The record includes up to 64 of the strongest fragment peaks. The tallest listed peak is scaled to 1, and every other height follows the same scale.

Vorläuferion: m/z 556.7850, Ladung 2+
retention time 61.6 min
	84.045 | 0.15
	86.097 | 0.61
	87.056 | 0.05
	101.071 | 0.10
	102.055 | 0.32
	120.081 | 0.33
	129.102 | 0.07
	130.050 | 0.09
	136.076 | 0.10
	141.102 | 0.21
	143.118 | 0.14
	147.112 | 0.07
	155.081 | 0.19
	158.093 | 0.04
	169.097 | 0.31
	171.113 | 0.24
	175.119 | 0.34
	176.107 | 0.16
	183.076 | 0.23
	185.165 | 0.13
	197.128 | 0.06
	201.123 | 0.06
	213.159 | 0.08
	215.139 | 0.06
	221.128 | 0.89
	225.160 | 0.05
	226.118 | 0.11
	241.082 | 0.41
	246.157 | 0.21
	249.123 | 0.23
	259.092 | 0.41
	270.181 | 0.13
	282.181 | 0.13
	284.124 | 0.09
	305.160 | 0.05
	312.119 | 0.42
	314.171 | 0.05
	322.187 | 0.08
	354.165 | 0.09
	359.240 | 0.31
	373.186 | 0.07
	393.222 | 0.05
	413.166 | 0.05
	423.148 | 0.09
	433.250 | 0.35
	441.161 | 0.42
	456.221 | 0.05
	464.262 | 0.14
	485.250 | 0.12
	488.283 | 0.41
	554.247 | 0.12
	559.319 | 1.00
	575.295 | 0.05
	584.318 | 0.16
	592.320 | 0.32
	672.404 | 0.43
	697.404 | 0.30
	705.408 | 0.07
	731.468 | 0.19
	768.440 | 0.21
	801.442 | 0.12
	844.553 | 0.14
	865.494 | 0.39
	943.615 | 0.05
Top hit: [Gln->pyro-Glu]-QAEELAELAR
Confidence: 99%
Not ruled out: none found
Formula: C47H77N13O18
Calculated monoisotopic mass: 1111.5510 Da
Error: +4.0 ppm
Intensity explained: 43%
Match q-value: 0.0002
Source protein: Uncharacterized protein (PSYICH_LOCUS8518, A0A9P0GG61)
Position in protein: 645-654
Taxon: Psylliodes chrysocephalus
Observed mass: 1111.555 Da
Order taken from the database: Q1-A2
Fragment matches: a1 84.045, Imm-L/I 86.097, Imm-Q 101.071, Imm-E 102.055, a2 155.081, y1-NH3 158.093, y1 175.119, b2 183.076, y2 246.157, a3 284.124, b3 312.119, internal ELA 314.171, y3 359.240, a4 413.166, b4-H2O 423.148, b4 441.161, y4 488.283, b5 554.247, y5 559.319, y6 672.404, y7 801.442
Probable co-eluting peptide: TFPALVYFR, charge 2, m/z 557.31; its peaks: b2 249.123, y2 322.187, y3 485.250, y4 584.318, y5 697.404, y6 768.440, y7 865.494

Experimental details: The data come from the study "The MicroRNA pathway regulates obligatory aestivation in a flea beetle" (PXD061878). The sample was obtained from Psylliodes chrysocephalus. Whole bodies of four females pooled, urea/thiourea extraction, chloroform/methanol precipitation, trypsin digestion in RapiGest, C18 StageTip cleanup; nano-LC reversed phase on Q Exactive HF, data-dependent top-10 HCD, label-free quantification in MaxQuant. Enzyme: trypsin. The experiment used HCD for fragmentation.